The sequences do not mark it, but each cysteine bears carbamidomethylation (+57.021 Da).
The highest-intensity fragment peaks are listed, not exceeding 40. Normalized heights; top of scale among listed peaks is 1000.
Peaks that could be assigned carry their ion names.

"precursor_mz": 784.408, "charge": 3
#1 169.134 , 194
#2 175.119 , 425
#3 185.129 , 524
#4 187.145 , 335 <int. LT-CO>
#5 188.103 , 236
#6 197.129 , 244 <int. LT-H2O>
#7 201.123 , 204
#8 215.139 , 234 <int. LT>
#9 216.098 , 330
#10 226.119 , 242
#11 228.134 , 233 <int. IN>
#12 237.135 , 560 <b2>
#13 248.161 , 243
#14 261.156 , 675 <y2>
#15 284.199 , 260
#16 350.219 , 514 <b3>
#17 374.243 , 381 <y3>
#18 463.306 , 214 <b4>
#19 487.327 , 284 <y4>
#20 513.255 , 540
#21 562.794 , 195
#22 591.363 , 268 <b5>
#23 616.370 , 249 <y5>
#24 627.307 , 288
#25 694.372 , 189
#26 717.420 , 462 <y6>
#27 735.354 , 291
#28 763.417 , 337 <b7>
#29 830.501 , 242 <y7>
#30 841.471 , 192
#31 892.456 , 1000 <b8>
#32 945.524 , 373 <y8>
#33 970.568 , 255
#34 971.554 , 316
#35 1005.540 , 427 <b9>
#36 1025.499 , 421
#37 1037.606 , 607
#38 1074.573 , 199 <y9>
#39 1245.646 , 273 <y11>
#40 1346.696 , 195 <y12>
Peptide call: VHLLQGDELTGNEDLTEIINK (prob. 0.99)
Modifications: none | Elemental formula: C101H167N27O37 | Calculated mass: 2350.2016 Da | Explained intensity: 56% | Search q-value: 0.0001 | Precursor neutral mass: 2350.202 Da | Stretches of unproven order: V1-H2, G6-D7, G11-N12, N20-K21

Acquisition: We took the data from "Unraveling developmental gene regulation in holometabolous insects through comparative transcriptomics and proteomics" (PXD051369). The sample was prepared from Bombyx mori. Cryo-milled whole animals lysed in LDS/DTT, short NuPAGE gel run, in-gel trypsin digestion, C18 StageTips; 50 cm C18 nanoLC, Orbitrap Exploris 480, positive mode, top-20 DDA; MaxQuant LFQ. Experimental condition: material: whole animal; time: egg, freshly laid (white); stage: egg. The protease used was trypsin. For these measurements the instrument was Orbitrap Exploris 480 and fragmentation was done by HCD.